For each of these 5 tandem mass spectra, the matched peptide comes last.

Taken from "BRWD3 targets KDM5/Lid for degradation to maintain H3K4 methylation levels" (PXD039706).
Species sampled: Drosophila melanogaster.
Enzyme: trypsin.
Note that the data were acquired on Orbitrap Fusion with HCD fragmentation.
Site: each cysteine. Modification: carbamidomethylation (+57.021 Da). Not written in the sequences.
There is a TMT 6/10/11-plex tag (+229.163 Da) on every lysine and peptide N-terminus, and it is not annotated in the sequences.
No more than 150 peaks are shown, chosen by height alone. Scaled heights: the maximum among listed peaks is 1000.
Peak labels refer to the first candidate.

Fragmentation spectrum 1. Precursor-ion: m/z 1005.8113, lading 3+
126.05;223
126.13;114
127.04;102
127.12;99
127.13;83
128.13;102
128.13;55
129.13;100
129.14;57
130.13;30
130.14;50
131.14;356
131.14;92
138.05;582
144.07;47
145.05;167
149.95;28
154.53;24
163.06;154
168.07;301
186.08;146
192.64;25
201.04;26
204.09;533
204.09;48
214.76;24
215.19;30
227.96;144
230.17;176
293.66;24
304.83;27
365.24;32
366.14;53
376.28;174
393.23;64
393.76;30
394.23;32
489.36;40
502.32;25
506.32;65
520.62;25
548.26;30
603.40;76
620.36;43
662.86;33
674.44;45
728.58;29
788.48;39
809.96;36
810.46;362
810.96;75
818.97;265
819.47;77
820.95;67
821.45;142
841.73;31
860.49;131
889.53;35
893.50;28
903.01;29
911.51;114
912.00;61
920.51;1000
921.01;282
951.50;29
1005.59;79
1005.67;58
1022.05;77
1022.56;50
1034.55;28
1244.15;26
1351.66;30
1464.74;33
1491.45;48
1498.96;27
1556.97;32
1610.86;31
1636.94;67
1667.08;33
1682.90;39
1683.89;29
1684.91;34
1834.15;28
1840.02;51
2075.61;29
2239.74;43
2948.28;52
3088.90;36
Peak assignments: 376.28: y1 +K, 489.36: y2 +I, 603.40: y3 +N, 674.44: y4 +A, 788.48: y5 +N, 889.53: y6 +T, 393.23: b1 +Y, 506.32: b2 +L, 620.36: b3 +N, 1034.55: b7, 365.24: a1, 138.05: HexNAc fragment, 144.07: HexNAc fragment, 168.07: HexNAc-2H2O, 186.08: HexNAc-H2O, 204.09: HexNAc, 366.14: HexHexNAc, 818.97: Y0++, 920.51: Y1++, 1022.05: Y2++, 1636.94: Y0, 1840.02: Y1, 230.17: intact tag, 126.13: tag reporter, 127.12: tag reporter, 127.13: tag reporter, 128.13: tag reporter, 128.13: tag reporter, 129.13: tag reporter, 129.14: tag reporter, 130.13: tag reporter, 130.14: tag reporter, 131.14: tag reporter, 131.14: tag reporter, 394.23: b1 isotope, 819.47: Y0++ isotope, 921.01: Y1++ isotope, 1022.56: Y2++ isotope
Possible peptides: {"YLN(HexNAc2Hex6)QTNANIK": "90%"}
Mods: an N-glycan of composition HexNAc2Hex6 on N3; Mass error: +0.5 ppm; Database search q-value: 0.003; Observed mass: 3014.412 Da

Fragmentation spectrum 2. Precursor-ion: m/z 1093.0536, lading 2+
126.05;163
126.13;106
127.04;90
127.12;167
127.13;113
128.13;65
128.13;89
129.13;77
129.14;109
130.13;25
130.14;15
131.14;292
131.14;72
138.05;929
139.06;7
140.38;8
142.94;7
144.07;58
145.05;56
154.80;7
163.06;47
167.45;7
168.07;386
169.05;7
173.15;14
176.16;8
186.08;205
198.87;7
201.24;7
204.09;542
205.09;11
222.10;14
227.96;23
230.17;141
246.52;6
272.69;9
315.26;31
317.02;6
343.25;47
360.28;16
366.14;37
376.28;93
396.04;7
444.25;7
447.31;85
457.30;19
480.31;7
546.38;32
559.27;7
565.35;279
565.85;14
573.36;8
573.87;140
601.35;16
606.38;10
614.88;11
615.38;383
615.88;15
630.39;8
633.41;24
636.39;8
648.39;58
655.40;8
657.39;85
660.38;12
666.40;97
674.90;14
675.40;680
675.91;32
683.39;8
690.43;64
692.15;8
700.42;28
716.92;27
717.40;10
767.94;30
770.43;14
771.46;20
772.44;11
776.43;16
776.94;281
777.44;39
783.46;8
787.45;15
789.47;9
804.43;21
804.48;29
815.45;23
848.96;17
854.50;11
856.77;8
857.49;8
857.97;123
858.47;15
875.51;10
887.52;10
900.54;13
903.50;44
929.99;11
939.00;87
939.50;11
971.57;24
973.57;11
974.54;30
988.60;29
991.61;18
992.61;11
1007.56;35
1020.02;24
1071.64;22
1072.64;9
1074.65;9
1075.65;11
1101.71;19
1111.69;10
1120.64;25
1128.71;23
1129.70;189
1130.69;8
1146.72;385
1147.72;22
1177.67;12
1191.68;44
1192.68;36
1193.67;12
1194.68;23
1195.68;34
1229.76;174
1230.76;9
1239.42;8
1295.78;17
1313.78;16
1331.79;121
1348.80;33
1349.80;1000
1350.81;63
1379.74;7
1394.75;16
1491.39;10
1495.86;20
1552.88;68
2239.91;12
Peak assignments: 376.28: y1 +K, 447.31: y2 +A, 546.38: y3 +V, 633.41: y4 +S, 690.43: y5 +G, 804.48: y6 +N, 343.25: b1 +L, 457.30: b2 +N, 601.35: b4 +GS, 700.42: b5 +V, 771.46: b6 +A, 787.45: y6-NH3, 315.26: a1, 138.05: HexNAc fragment, 144.07: HexNAc fragment, 168.07: HexNAc-2H2O, 186.08: HexNAc-H2O, 204.09: HexNAc, 366.14: HexHexNAc, 573.87: Y0++, 675.40: Y1++, 776.94: Y2++, 857.97: Y3++, 939.00: Y4++, 1020.02: Y5++, 1146.72: Y0, 1349.80: Y1, 1495.86: Y1+Fuc, 1552.88: Y2, 230.17: intact tag, 126.13: tag reporter, 127.12: tag reporter, 127.13: tag reporter, 128.13: tag reporter, 128.13: tag reporter, 129.13: tag reporter, 129.14: tag reporter, 130.13: tag reporter, 130.14: tag reporter, 131.14: tag reporter, 131.14: tag reporter, 139.06: HexNAc fragment isotope, 205.09: HexNAc isotope, 675.91: Y1++ isotope, 777.44: Y2++ isotope, 858.47: Y3++ isotope, 939.50: Y4++ isotope, 1147.72: Y0 isotope, 1350.81: Y1 isotope
Possible peptides: {"LN(HexNAc2Hex3Fuc1)GSVAK": "90%"}
Mods: an N-glycan of composition HexNAc2Hex3Fuc1 on N2; Mass error: +0.1 ppm; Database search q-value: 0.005; Observed mass: 2184.093 Da

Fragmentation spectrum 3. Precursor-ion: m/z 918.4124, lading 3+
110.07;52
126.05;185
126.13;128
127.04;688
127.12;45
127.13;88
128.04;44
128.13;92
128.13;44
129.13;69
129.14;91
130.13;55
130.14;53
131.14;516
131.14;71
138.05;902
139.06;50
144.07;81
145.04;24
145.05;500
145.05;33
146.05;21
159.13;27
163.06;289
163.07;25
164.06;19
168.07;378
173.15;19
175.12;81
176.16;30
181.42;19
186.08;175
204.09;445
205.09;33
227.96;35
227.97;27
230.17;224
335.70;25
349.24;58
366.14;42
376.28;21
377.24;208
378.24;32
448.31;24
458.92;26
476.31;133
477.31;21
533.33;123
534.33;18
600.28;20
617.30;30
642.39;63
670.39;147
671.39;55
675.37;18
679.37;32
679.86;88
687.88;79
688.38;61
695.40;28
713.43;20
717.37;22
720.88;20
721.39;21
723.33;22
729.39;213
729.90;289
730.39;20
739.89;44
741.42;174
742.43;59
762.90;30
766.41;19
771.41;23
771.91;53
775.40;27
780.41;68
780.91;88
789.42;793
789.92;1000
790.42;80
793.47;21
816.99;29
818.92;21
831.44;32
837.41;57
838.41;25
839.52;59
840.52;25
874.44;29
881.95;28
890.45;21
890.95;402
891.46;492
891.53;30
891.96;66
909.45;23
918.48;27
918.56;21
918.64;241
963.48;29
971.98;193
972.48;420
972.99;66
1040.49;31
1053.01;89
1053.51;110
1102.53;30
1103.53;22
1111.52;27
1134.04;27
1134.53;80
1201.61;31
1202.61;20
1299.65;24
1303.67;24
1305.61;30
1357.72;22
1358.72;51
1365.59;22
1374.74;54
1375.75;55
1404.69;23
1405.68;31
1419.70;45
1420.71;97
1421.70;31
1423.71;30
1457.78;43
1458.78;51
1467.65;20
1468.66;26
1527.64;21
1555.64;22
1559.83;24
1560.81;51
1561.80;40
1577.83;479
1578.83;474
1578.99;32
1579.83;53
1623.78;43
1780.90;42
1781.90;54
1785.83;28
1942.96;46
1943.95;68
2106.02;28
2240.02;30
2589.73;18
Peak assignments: 175.12: y1 +R, 377.24: b1 +F, 476.31: b2 +V, 533.33: b3 +G, 670.39: b4 +H, 335.70: b4++, 741.42: b5 +A, 617.30: y5-NH3, 349.24: a1, 448.31: a2, 642.39: a4, 713.43: a5, 138.05: HexNAc fragment, 144.07: HexNAc fragment, 168.07: HexNAc-2H2O, 186.08: HexNAc-H2O, 204.09: HexNAc, 366.14: HexHexNAc, 458.92: Y0+++, 687.88: Y0++, 789.42: Y1++, 890.95: Y2++, 971.98: Y3++, 1053.01: Y4++, 1134.04: Y5++, 1374.74: Y0, 1577.83: Y1, 1780.90: Y2, 1942.96: Y3, 110.07: imm(H), 230.17: intact tag, 126.13: tag reporter, 127.12: tag reporter, 127.13: tag reporter, 128.13: tag reporter, 128.13: tag reporter, 129.13: tag reporter, 129.14: tag reporter, 130.13: tag reporter, 130.14: tag reporter, 131.14: tag reporter, 131.14: tag reporter, 139.06: HexNAc fragment isotope, 205.09: HexNAc isotope, 378.24: b1 isotope, 477.31: b2 isotope, 534.33: b3 isotope, 671.39: b4 isotope, 688.38: Y0++ isotope, 742.43: b5 isotope, 789.92: Y1++ isotope, 790.42: Y1++ 2nd isotope, 891.46: Y2++ isotope, 891.96: Y2++ 2nd isotope, 972.48: Y3++ isotope, 972.99: Y3++ 2nd isotope, 1053.51: Y4++ isotope, 1375.75: Y0 isotope, 1578.83: Y1 isotope, 1579.83: Y1 2nd isotope, 1781.90: Y2 isotope, 1943.95: Y3 isotope
Possible peptides: {"FVGHAPN(HexNAc2Hex6)FTR": "90%"}
Mods: an N-glycan of composition HexNAc2Hex6 on N7; Mass error: -0.4 ppm; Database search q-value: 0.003; Observed mass: 2752.215 Da

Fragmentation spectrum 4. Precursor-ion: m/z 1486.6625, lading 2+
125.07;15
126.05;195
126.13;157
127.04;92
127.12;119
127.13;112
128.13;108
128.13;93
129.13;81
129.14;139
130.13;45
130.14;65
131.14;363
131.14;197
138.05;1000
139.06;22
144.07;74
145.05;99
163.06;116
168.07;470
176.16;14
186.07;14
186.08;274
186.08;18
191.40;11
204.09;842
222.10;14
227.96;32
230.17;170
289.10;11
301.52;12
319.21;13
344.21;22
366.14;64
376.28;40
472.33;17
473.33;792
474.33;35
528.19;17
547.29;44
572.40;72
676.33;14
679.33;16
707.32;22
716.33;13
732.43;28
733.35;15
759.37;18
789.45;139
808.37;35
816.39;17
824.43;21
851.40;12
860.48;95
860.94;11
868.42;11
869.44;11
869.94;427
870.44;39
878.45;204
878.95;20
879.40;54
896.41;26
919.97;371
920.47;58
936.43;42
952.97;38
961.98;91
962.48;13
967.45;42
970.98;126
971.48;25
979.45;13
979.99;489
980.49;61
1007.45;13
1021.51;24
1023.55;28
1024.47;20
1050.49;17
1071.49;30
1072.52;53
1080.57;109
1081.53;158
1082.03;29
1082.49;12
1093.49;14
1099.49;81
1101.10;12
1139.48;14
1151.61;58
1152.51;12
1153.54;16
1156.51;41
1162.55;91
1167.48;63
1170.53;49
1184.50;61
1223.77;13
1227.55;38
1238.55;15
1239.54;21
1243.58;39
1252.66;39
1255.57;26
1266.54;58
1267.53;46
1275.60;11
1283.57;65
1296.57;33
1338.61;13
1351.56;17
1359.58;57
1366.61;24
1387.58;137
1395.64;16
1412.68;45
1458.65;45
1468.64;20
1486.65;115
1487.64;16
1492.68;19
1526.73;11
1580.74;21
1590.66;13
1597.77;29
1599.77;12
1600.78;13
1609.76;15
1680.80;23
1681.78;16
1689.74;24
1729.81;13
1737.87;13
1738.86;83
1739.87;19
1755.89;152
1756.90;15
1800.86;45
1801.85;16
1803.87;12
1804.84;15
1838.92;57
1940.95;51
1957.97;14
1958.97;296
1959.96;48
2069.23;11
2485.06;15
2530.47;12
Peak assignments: 376.28: y1 +K, 473.33: y2 +P, 572.40: y3 +V, 732.43: y4 +C, 789.45: y5 +G, 860.48: y6 +A, 1023.55: y7 +Y, 1080.57: y8 +G, 1151.61: y9 +A, 1252.66: y10 +T, 1412.68: y11 +C, 344.21: b1 +N, 676.33: b4 +CTA, 733.35: b5 +G, 896.41: b6 +Y, 967.45: b7 +A, 1024.47: b8 +G, 1184.50: b9 +C, 1283.57: b10 +V, 716.33: b5-NH3, 1007.45: b8-NH3, 1167.48: b9-NH3, 1266.54: b10-NH3, 868.42: a6, 1156.51: a9, 1255.57: a10, 138.05: HexNAc fragment, 144.07: HexNAc fragment, 168.07: HexNAc-2H2O, 186.08: HexNAc-H2O, 204.09: HexNAc, 366.14: HexHexNAc, 528.19: Hex2HexNAc, 878.45: Y0++, 979.99: Y1++, 1081.53: Y2++, 1162.55: Y3++, 1243.58: Y4++, 1755.89: Y0, 1958.97: Y1, 1486.65: p++, 289.10: int AGC, 230.17: intact tag, 126.13: tag reporter, 127.12: tag reporter, 127.13: tag reporter, 128.13: tag reporter, 128.13: tag reporter, 129.13: tag reporter, 129.14: tag reporter, 130.13: tag reporter, 130.14: tag reporter, 131.14: tag reporter, 131.14: tag reporter, 139.06: HexNAc fragment isotope, 474.33: y2 isotope, 878.95: Y0++ isotope, 980.49: Y1++ isotope, 1082.03: Y2++ isotope, 1756.90: Y0 isotope, 1959.96: Y1 isotope
Possible peptides: {"N(HexNAc2Hex5)CTAGYAGCVPK": "90%"}
Mods: an N-glycan of composition HexNAc2Hex5 on N1; Mass error: +0.9 ppm; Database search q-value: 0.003; Observed mass: 2971.310 Da

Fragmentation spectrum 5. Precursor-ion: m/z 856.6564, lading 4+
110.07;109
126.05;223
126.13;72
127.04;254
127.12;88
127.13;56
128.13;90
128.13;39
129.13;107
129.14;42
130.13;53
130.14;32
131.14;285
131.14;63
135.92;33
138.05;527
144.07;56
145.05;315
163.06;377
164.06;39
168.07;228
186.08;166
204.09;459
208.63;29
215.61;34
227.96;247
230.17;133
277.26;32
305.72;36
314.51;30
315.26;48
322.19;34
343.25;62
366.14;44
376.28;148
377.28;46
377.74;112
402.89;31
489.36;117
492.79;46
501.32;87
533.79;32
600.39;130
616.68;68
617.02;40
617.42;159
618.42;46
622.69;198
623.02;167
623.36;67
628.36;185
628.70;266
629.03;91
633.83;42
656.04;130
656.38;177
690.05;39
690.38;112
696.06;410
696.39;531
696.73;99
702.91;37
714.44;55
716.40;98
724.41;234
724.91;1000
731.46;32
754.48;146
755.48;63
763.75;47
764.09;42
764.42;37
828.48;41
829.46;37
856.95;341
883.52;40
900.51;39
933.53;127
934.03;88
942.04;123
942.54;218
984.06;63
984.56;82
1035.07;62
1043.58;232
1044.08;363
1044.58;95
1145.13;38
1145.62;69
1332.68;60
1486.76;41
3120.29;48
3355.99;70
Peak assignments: 376.28: y1 +K, 489.36: y2 +L, 617.42: y3 +Q, 754.48: y4 +H, 377.74: y4++, 883.52: y5 +E, 492.79: y6++ +T, 343.25: b1 +I, 501.32: b3 +SA, 600.39: b4 +V, 714.44: b5 +N, 828.48: b6 +N, 633.83: b10++, 315.26: a1, 138.05: HexNAc fragment, 144.07: HexNAc fragment, 168.07: HexNAc-2H2O, 186.08: HexNAc-H2O, 204.09: HexNAc, 366.14: HexHexNAc, 628.36: Y0+++, 696.06: Y1+++, 763.75: Y2+++, 942.04: Y0++, 1043.58: Y1++, 1145.13: Y2++, 110.07: imm(H), 230.17: intact tag, 126.13: tag reporter, 127.12: tag reporter, 127.13: tag reporter, 128.13: tag reporter, 128.13: tag reporter, 129.13: tag reporter, 129.14: tag reporter, 130.13: tag reporter, 130.14: tag reporter, 131.14: tag reporter, 131.14: tag reporter, 377.28: y1 isotope, 618.42: y3 isotope, 628.70: Y0+++ isotope, 629.03: Y0+++ 2nd isotope, 696.39: Y1+++ isotope, 696.73: Y1+++ 2nd isotope, 755.48: y4 isotope, 764.09: Y2+++ isotope, 764.42: Y2+++ 2nd isotope, 942.54: Y0++ isotope, 1044.08: Y1++ isotope, 1044.58: Y1++ 2nd isotope, 1145.62: Y2++ isotope
Possible peptides: {"ISAVNN(HexNAc2Hex7)ATEHQLK": "90%"}
Mods: an N-glycan of composition HexNAc2Hex7 on N6; Mass error: +0.1 ppm; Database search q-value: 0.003; Observed mass: 3422.596 Da